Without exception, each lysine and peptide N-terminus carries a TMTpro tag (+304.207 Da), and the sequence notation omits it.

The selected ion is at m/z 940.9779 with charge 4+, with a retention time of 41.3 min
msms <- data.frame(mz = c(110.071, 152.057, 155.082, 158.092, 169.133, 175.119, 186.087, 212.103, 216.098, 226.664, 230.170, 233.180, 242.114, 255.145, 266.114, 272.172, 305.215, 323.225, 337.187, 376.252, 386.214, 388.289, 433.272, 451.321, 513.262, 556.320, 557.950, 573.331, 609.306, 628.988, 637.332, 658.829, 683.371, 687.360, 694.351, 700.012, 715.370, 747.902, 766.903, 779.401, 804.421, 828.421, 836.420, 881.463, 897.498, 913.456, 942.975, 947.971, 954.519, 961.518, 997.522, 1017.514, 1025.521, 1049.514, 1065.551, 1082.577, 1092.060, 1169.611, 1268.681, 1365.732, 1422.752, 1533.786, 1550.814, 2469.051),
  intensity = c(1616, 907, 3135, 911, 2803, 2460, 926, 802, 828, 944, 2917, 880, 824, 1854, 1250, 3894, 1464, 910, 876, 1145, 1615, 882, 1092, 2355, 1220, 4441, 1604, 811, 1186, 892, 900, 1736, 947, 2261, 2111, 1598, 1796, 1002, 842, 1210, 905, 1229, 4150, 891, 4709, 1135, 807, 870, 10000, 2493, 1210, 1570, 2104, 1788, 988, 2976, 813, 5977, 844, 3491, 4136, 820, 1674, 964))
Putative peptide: GM[Oxidation]QGPPHPHGIQGGPGSQGIQGPVSQGPLMGLNPR
ID confidence: 0.99
Chemical formula: C155[13C]7H259N49[15N]2O48S2
Precursor error: -4.9 ppm
Matched intensity: 78%
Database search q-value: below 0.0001
Measured neutral mass: 3759.882 Da
Order taken from the database: G1-Q3, P5-H7, P8-G10, P15-G16, S17-G19, P28-L29, G31-L32
Peak annotations: 175.119 y(1); 272.172 y(2); 386.214 y(3); 556.320 y(5); 687.360 y(6); 897.498 y(8); 954.519 y(9); 1082.577 y(10); 1169.611 y(11); 1268.681 y(12); 1365.732 y(13); 683.371 y(13) 2+; 1422.752 y(14); 1550.814 y(15); 637.332 b(3); 694.351 b(4); 1025.521 b(7); 513.262 b(7) 2+; 658.829 b(10) 2+; 715.370 b(11) 2+; 779.401 b(12) 2+; 836.420 b(14) 2+; 557.950 b(14) 3+; 913.456 b(16) 2+; 609.306 b(16) 3+; 1049.514 b(19) 2+; 700.012 b(19) 3+; 158.092 y(1)-NH3; 255.145 y(2)-NH3; 1065.551 y(10)-NH3; 1533.786 y(15)-NH3; 766.903 y(15)-H2O 2+; 573.331 b(3)-CH4SO; 961.518 b(7)-CH4SO; 947.971 b(17)-H2O 2+; 997.522 a(7); 155.082 int. GP; 186.087 int. QG; 212.103 int. NP; 216.098 int. SQ; 242.114 int. PGS; 110.071 immonium H; 305.215 cleaved tag

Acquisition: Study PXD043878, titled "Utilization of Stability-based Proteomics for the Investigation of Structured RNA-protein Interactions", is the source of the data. The sample is from Homo sapiens. Sample conditions: strain: LNCaP; material: nuclear lysate. The protein sample was treated with trypsin for digestion. Tandem mass spectra were obtained on Orbitrap Exploris 480 by means of HCD fragmentation.